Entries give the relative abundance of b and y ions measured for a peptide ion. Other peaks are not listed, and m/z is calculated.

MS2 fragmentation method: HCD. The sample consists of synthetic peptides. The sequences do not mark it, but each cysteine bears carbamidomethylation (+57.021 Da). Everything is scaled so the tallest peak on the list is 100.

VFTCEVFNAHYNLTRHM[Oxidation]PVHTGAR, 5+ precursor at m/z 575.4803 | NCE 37
(175.119,82) [y1]
(247.144,98) [b2]
(271.146,25) [y5++]
(303.178,38) [y3]
(404.225,67) [y4]
(511.253,9) [y9++]
(541.284,90) [y5]
(556.951,9) [y14+++]
(602.637,49) [y15+++]
(626.316,19) [y16+++]
(639.828,24) [y11++]
(696.370,15) [y12++]
(713.354,51) [y18+++]
(737.405,100) [y7]
(746.376,19) [y19+++]
(753.391,53) [y13++]
(789.391,23) [y20+++]
(834.923,85) [y14++]
(903.452,36) [y15++]
(938.971,18) [y16++]
(1069.527,17) [y18++]

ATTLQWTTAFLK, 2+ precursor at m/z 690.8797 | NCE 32
(147.113,19) [y1]
(173.092,15) [b2]
(260.197,15) [y2]
(274.140,19) [b3]
(387.224,10) [b4]
(407.265,23) [y3]
(478.302,14) [y4]
(497.771,4) [y8++]
(515.282,4) [b5]
(579.350,21) [y5]
(680.398,53) [y6]
(701.362,3) [b6]
(866.477,100) [y7]
(994.536,74) [y8]
(1107.620,23) [y9]
(1208.667,19) [y10]

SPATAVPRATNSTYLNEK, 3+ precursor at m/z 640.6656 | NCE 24
(147.113,13) [y1]
(185.092,38) [b2]
(256.129,32) [b3]
(357.177,18) [b4]
(428.214,7) [b5]
(527.282,14) [b6]
(697.357,69) [y12++]
(709.357,4) [b14++]
(746.891,43) [y13++]
(782.410,99) [y14++]
(832.934,97) [y15++]
(854.425,15) [y7]
(868.452,100) [y16++]

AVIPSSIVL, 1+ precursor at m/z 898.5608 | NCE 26
(171.113,1) [b2]
(231.170,2) [y2]
(284.197,6) [b3]
(344.254,1) [y3]
(381.250,3) [b4]
(468.282,2) [b5]
(555.314,24) [b6]
(615.371,100) [y6]
(668.398,32) [b7]
(728.455,12) [y7]
(767.466,23) [b8]

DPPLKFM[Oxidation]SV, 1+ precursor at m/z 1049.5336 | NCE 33
(205.118,1) [y2]
(213.087,18) [b2]
(310.140,50) [b3]
(352.154,4) [y3]
(423.224,26) [b4]
(499.222,4) [y4]
(551.319,8) [b5]
(627.317,28) [y5]
(698.387,17) [b6]
(740.401,4) [y6]
(837.454,22) [y7]
(845.423,4) [b7]
(934.507,100) [y8]

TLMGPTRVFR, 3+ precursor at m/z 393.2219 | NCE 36
(175.119,52) [y1]
(215.139,15) [b2]
(289.182,2) [y4++]
(322.187,10) [y2]
(388.232,9) [y6++]
(416.743,54) [y7++]
(421.256,19) [y3]
(482.263,100) [y8++]
(538.805,12) [y9++]
(832.479,2) [y7]